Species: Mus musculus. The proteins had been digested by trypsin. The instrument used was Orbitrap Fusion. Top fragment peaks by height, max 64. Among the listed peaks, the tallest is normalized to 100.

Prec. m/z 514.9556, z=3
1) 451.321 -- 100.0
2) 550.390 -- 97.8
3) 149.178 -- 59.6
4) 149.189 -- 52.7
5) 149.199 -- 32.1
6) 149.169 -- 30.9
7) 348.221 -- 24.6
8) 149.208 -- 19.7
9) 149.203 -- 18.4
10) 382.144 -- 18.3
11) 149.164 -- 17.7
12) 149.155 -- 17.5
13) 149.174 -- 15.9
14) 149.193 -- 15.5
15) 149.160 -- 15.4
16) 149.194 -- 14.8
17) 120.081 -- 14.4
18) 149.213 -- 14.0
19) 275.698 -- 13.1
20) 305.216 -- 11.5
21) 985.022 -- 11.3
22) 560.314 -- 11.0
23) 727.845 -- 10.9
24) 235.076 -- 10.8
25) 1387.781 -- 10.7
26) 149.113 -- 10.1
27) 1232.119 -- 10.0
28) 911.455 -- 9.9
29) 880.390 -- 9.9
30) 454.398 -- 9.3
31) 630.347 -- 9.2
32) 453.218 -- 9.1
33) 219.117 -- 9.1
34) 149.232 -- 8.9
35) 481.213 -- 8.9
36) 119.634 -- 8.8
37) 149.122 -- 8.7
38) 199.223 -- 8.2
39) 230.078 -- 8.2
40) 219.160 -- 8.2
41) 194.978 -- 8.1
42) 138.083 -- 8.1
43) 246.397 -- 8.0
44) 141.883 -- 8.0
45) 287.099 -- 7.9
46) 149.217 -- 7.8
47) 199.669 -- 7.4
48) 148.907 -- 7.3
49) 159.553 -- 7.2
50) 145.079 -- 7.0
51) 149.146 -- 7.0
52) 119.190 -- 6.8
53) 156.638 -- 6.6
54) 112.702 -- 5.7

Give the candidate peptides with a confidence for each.
  FSM[+15.9949]VIDNGIVK[+304.2071] - 99%

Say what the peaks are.
* 451.321 = y1
* 550.390 = y2
* 275.698 = y2 2+
* 382.144 = b3
* 481.213 = b4
* 880.390 = b8
* 453.218 = a4
* 287.099 = internal DNG
* 120.081 = F immonium
* 305.216 = tag ion

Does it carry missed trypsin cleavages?
Missed cleavages: none.

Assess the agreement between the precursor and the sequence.
Theoretical m/z = 514.9555, thus error = +0.1 ppm.

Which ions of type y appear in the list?
y1 and y2.

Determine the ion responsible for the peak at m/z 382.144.
It is b3 at m/z 382.144: the first 3 residues (FSM), charge 1+.